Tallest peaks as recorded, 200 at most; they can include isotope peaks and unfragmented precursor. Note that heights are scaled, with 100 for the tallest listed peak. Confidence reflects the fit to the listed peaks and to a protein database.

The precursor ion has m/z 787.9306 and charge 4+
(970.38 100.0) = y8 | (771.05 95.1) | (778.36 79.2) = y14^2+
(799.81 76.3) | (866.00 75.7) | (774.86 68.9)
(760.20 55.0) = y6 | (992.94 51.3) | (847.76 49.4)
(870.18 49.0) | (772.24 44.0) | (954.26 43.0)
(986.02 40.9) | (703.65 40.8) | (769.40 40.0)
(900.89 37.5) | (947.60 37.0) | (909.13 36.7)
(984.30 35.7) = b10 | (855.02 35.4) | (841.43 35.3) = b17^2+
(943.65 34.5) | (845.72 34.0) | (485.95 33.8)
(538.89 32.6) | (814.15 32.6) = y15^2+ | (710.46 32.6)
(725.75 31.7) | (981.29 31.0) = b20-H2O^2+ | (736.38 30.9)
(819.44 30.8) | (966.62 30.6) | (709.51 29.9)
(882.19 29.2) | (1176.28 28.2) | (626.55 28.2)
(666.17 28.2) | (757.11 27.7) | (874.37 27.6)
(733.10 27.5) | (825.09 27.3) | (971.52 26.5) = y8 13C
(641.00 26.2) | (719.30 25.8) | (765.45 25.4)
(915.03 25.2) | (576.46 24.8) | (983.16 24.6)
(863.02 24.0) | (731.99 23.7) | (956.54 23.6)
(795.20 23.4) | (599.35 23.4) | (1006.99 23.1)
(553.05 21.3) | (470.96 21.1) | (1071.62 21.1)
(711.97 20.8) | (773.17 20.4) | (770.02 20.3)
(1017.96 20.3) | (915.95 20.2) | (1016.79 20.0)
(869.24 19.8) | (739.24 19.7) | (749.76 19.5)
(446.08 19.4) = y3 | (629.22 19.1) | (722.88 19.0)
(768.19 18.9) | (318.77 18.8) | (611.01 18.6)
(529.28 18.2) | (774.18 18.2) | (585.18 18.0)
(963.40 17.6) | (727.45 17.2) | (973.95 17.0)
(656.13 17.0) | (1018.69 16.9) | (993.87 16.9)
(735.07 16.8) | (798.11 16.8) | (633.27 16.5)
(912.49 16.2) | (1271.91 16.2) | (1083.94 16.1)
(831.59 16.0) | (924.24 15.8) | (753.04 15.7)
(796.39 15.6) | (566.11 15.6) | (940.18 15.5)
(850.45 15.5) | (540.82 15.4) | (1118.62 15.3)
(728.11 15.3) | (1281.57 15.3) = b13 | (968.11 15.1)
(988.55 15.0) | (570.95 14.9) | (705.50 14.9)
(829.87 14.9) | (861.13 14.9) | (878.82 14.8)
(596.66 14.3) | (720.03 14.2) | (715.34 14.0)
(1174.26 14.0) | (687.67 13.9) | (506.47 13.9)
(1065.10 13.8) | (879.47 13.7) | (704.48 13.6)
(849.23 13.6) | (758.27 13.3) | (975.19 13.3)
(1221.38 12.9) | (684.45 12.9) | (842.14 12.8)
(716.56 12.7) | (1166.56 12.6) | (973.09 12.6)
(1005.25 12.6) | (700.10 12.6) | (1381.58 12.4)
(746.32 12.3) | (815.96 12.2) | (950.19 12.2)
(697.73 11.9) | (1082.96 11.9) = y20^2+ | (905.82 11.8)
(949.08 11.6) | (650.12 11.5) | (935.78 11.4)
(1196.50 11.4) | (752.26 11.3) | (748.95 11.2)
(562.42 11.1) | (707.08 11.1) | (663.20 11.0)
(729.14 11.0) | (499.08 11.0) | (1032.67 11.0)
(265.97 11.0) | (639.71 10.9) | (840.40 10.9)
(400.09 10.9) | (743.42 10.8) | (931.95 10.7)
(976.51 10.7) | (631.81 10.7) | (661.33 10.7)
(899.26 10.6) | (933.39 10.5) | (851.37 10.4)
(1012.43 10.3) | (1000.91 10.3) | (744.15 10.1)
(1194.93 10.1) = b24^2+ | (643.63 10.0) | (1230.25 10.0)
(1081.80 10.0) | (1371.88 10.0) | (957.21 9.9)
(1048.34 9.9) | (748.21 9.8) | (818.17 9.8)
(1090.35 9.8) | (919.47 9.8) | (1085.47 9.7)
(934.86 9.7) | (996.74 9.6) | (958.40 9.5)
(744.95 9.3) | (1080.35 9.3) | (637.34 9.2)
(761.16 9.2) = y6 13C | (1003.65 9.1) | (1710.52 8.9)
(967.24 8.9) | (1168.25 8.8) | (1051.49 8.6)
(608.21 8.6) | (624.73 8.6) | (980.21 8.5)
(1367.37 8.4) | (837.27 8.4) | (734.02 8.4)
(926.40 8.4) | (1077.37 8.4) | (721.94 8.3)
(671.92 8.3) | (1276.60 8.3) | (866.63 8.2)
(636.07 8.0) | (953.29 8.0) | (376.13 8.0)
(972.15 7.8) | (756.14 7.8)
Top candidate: LNSLTVVAGEPAELQASIEGAQPISVQWLK
Confidence: 0.90
PTMs: none | Error: +3.7 ppm | Explained intensity: 12% | Backbone bonds with an ion: 8 of 29 | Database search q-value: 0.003 | Observed mass: 3147.693 Da

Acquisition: Digestion of the proteins employed trypsin. Fragmentation by CID. Fragment masses are of low resolution, good to about 0.5 m/z.